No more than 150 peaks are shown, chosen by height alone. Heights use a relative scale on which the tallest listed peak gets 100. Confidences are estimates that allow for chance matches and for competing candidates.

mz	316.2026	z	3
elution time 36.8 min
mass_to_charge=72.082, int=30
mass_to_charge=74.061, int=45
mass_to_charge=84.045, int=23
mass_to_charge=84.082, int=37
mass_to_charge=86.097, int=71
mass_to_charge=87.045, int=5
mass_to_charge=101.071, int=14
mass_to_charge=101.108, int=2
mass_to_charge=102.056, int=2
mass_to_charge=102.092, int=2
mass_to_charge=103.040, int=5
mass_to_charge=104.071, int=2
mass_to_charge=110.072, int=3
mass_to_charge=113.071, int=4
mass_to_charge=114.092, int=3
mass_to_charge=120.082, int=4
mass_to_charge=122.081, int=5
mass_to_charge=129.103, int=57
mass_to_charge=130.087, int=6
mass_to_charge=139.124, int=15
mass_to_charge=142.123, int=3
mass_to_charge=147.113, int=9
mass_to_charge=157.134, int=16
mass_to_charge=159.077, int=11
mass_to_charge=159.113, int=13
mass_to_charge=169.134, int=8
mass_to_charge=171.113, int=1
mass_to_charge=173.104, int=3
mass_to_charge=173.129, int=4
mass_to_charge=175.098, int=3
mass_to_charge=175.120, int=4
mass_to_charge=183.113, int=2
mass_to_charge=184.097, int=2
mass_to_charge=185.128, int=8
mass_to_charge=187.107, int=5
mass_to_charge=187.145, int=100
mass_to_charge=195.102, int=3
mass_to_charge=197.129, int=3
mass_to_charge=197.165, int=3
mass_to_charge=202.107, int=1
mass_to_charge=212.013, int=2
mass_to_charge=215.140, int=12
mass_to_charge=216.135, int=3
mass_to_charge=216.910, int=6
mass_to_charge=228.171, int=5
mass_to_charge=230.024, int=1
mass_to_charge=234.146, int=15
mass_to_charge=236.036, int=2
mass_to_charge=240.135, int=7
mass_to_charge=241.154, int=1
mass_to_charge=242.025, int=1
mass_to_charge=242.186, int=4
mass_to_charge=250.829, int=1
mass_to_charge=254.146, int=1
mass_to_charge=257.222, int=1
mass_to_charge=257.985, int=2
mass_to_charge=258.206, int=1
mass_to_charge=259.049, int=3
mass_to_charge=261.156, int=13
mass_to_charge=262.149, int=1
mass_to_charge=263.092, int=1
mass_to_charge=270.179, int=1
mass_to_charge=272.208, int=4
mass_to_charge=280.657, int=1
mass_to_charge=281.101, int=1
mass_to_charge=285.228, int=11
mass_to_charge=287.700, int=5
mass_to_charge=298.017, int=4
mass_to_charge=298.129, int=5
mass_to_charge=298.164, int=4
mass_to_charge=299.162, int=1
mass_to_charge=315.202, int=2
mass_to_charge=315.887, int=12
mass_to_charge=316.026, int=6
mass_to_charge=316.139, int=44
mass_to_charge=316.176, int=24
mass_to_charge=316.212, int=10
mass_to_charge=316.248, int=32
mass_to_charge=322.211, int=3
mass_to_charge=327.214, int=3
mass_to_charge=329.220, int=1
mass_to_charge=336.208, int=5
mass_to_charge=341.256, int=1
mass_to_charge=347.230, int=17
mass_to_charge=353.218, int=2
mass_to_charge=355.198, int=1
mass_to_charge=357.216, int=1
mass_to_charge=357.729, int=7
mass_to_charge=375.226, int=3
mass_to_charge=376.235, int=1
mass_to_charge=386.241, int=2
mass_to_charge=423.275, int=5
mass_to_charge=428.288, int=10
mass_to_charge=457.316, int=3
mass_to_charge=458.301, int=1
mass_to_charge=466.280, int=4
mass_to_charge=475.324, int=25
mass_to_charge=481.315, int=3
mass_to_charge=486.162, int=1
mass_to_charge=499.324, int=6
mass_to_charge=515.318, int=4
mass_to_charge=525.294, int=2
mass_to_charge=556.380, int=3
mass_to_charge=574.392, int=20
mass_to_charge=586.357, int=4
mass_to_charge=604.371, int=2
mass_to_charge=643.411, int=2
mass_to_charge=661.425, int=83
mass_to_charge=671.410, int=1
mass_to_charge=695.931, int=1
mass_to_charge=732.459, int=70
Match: TLASVKISK
Posterior probability: 0.99
Modifications: none
Theoretical neutral mass: 945.5859 Da
Precursor mass error: +0.1 ppm
Share of listed intensity explained: 66%
Backbone bonds with an ion: 8 of 8
Protein match: Coatomer subunit alpha (COPA, P53621)
Neutral mass: 945.586 Da
Residues whose order the peaks leave open: none
Fragment ions: 72.082 imm V, 74.061 y1(2+), 84.082 imm K-NH3, 86.097 imm L/I, 101.108 imm K, 129.103 y1-H2O, 130.087 y1-NH3, 147.113 y1, 157.134 int(LA-CO), 159.077 int(AS), 159.113 int(SV-CO), 185.128 int(LA), 187.107 int(SV), 187.145 a2, 197.129 b2-H2O, 215.140 b2, 216.135 y2-H2O, 228.171 int(VK), 234.146 y2, 242.186 int(KI), 287.700 y5(2+), 315.202 int(SVK), 322.211 y6-H2O(2+), 329.220 y3-H2O, 341.256 int(VKI), 347.230 y3, 355.198 b4-H2O, 357.729 y7-H2O(2+), 386.241 int(ASVK), 423.275 y8(2+), 428.288 int(SVKI), 457.316 y4-H2O, 458.301 y4-NH3, 475.324 y4, 556.380 y5-H2O, 574.392 y5, 643.411 y6-H2O, 661.425 y6, 732.459 y7

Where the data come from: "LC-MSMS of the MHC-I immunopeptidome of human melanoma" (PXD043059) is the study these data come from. The material is from Homo sapiens. Sample details: extract: MHC class I immunoprecipitated peptides. Undigested sample; no protease applied. Mass spectrometer: orbitrap.